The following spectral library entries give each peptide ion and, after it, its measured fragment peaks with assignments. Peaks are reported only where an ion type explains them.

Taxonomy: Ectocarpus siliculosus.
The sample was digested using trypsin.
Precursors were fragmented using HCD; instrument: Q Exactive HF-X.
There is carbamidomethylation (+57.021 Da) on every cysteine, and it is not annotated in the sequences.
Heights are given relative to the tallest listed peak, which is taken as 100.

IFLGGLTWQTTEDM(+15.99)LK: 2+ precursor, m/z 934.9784
129.102 100 y1-18
130.086 8 y1-17
147.113 14 y1
228.135 20 LGG internal
233.165 75 a2
242.186 16 y2-18
261.160 87 b2
329.182 7 GGLT internal
341.219 13 LGGL internal
375.203 16 FLGG internal
407.233 12 y3
460.292 20 a5
488.288 20 b5
522.261 11 y4
651.300 11 y5
752.350 18 y6
789.400 10 y7-64
853.395 34 y7
917.460 12 y8-64
964.436 16 y8-17
981.455 24 y8
1103.538 15 y9-64
1167.536 35 y9
1204.584 22 y10-64
1268.581 39 y10
1381.671 7 y11
1431.713 15 y13-64
1438.703 9 y12
1495.715 27 y13
1608.790 13 y14
Estimated probability: 0.99

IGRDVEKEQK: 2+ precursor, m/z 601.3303
84.045 5 immonium E-18
84.082 26 immonium K-17
86.097 19 immonium L/I
101.071 8 immonium Q
102.055 10 immonium E
112.088 5 immonium R-17
129.103 72 y1-18
130.086 12 y1-17
147.113 37 y1
240.100 5 EQ-18 internal
257.161 37 y2-18
258.111 7 EQ internal
258.144 55 y2-17
275.172 48 y2
327.214 9 b3
386.203 25 y3-18
404.214 17 y3
442.242 15 b4
455.243 37 b8-18^2
464.249 22 b8^2
515.280 5 y4-17
519.273 10 b9-18^2
519.767 17 b9-17^2
528.278 48 b9^2
532.310 16 y4
541.309 10 b5
544.790 5 y9^2
592.327 77 p-18^2
592.822 100 p-17^2
642.359 5 a6
670.353 48 b6
798.449 46 b7
875.451 7 y7
899.493 12 a8
909.483 21 b8-18
927.491 63 b8
1055.550 20 b9
Estimated probability: 0.99

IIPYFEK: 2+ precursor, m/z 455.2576
70.066 20 immonium P
84.081 27 immonium K-17
86.097 100 immonium L/I
120.081 11 immonium F
129.102 12 y1-18
130.086 7 y1-17
136.076 7 immonium Y
147.113 13 y1
199.180 76 a2
227.175 13 b2
276.154 6 y2
342.173 17 y5^2
408.192 10 PYF internal
423.223 15 y3
537.233 6 PYFE internal
586.287 8 y4
683.339 18 y5
Estimated probability: 0.99

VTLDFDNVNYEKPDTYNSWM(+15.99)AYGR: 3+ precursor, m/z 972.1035
201.123 73 b2
215.140 14 TL internal
229.117 15 LD internal
232.140 20 y2
278.113 15 NY internal
296.197 27 b3-18
330.166 29 TLD internal
407.155 16 NYE internal
429.236 20 b4
466.242 19 y4
591.239 14 PDTYN internal
613.281 19 y5
738.814 13 y12^2
799.349 15 y6
802.862 23 y13^2
867.391 13 y14^2
886.388 24 y7
936.431 14 y8-64
948.913 13 y15^2
1000.429 28 y8
1005.936 39 y16^2
1055.475 18 y17^2
1080.492 18 y18-64^2
1103.507 23 y18-18^2
1112.495 27 y18^2
1138.013 17 y19-64^2
1163.504 19 y9
1170.017 28 y19^2
1211.546 18 y20-64^2
1243.542 36 y20^2
1264.554 20 y10
1269.052 25 y21-64^2
1301.050 41 y21^2
1325.598 21 y22-64^2
1357.598 34 y22^2
1412.622 57 y12-64
1476.625 100 y12
1604.709 20 y13
Estimated probability: 0.99